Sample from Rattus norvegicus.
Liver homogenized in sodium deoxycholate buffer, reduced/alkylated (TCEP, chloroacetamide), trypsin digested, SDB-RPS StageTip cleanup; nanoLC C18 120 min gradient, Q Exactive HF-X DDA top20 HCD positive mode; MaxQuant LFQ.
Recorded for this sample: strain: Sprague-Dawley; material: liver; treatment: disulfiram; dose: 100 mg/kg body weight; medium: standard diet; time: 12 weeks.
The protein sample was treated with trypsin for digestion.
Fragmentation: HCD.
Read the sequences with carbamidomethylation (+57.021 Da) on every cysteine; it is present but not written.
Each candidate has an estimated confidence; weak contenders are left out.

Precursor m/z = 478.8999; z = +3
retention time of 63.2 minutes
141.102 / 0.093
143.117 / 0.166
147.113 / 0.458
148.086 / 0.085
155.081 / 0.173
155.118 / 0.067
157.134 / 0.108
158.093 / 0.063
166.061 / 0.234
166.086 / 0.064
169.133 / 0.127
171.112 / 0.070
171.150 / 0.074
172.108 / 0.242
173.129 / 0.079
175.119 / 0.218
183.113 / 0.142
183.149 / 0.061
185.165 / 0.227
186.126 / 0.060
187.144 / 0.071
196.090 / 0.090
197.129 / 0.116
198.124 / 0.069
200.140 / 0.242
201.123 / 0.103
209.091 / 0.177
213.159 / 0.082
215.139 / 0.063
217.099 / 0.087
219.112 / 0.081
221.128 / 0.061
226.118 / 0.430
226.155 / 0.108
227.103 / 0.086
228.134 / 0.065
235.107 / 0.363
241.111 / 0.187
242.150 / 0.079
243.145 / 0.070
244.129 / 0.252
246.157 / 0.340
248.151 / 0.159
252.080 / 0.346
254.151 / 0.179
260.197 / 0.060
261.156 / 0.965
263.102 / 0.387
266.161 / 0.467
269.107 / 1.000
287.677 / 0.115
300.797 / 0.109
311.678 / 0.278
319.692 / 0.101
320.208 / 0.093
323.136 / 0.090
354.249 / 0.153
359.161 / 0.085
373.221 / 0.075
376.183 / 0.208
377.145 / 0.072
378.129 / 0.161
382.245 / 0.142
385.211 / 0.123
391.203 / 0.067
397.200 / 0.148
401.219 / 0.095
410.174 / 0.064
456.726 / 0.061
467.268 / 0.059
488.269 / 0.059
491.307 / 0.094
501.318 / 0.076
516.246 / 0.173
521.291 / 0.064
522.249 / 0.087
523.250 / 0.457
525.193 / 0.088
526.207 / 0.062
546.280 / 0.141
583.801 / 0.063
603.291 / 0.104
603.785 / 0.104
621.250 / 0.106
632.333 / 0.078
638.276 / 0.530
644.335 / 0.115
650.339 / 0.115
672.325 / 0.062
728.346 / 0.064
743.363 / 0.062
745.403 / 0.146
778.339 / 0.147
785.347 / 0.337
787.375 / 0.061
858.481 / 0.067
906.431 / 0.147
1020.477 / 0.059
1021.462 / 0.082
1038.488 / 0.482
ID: MHKPGVFDFDNK, confident, 99%
Chemical formula: C65H95N17O18S; Theoretical neutral mass: 1433.6762 Da; Error: +1.2 ppm; Intensity explained: 41%; Bonds covered: 8 of 11; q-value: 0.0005; Taxon: Rattus norvegicus; Measured neutral mass: 1433.678 Da; Cleavage: one end was not made by the enzyme; Residues the ladder does not order: M1-H2, P4-V6
Matched peaks: 269.107 -> b2 | 261.156 -> y2 | 638.276 -> y5 | 1038.488 -> y9 | 147.113 -> y1 | 523.250 -> y4 | 785.347 -> y6 | 244.129 -> y2-NH3 | 376.183 -> y3 | 241.111 -> a2 | 254.151 -> int(PGV) | 516.246 -> int(PGVFD) | 378.129 -> int(DFD) | 397.200 -> b3 | 382.245 -> int(KPGV) | 650.339 -> b6 | 621.250 -> y5-NH3 | 401.219 -> int(PGVF) | 1021.462 -> y9-NH3 | 632.333 -> b6-H2O | 377.145 -> int(FDN) | 243.145 -> y2-H2O | 410.174 -> int(FDF) | 583.801 -> y10++ | 456.726 -> b8++ | 1020.477 -> y9-H2O